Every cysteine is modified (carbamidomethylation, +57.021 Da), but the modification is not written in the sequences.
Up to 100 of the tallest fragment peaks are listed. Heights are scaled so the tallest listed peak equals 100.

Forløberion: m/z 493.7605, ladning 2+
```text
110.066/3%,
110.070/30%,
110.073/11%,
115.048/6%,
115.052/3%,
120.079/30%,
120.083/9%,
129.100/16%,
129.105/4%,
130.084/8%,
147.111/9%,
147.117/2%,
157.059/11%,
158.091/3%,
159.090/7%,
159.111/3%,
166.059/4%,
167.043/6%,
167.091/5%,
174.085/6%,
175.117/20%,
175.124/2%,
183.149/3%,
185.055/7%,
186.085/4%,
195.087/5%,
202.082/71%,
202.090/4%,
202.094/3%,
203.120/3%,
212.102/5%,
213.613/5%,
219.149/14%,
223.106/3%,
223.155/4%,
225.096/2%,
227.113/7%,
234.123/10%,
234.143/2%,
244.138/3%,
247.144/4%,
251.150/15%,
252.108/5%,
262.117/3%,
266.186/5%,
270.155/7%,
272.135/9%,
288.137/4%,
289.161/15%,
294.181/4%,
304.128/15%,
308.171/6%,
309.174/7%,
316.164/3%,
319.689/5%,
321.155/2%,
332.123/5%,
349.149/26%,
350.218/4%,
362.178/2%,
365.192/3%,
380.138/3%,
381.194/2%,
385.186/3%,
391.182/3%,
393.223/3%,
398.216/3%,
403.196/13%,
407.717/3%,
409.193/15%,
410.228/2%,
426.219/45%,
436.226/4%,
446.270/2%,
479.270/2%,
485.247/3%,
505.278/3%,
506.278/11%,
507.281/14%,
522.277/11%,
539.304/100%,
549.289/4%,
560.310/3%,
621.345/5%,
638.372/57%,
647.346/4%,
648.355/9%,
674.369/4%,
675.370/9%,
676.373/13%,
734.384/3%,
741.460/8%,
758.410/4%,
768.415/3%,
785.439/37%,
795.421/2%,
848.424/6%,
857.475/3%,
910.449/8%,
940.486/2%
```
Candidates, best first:
1) SNFVLHNR [very strong, 99%]
Mods: none | Calculated mass: 985.5094 Da | Precursor error: -3.0 ppm | Share of listed intensity explained: 62% | Backbone bonds with an ion: 6 of 7 | Protein match: Zinc finger protein 264 (ZNF264, O43296) | Residues: 300-307 | Species: Homo sapiens | Residues whose order the peaks leave open: S1-N2
Annotated peaks: 175.117 is y1, 289.161 is y2, 426.219 is y3, 539.304 is y4, 270.155 is y4^2, 638.372 is y5, 319.689 is y5^2, 785.439 is y6, 393.223 is y6^2, 202.082 is b2, 349.149 is b3, 158.091 is y1-NH3, 272.135 is y2-NH3, 409.193 is y3-NH3, 522.277 is y4-NH3, 621.345 is y5-NH3, 768.415 is y6-NH3, 185.055 is b2-NH3, 332.123 is b3-NH3, 174.085 is a2, 321.155 is a3, 485.247 is p-NH3^2, 219.149 is internal FV-CO, 223.155 is internal LH-CO, 234.123 is internal NF-CO, 247.144 is internal FV, 251.150 is internal LH, 252.108 is internal HN, 262.117 is internal NF, 350.218 is internal VLH, 365.192 is internal LHN, 110.070 is Imm-H, 120.079 is Imm-F

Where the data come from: This one is from Homo sapiens. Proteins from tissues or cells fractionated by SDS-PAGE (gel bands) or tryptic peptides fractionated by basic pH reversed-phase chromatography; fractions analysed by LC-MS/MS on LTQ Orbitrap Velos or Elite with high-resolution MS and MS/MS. Recorded for this sample: clinical group: histologically normal; time: adult; material: CD8+ T cells; extract: basic reversed-phase peptide fractionation; method: basic reversed-phase fractionation, LTQ Orbitrap Elite; fraction: 07. The digesting enzyme was trypsin. MS/MS fragmentation: HCD.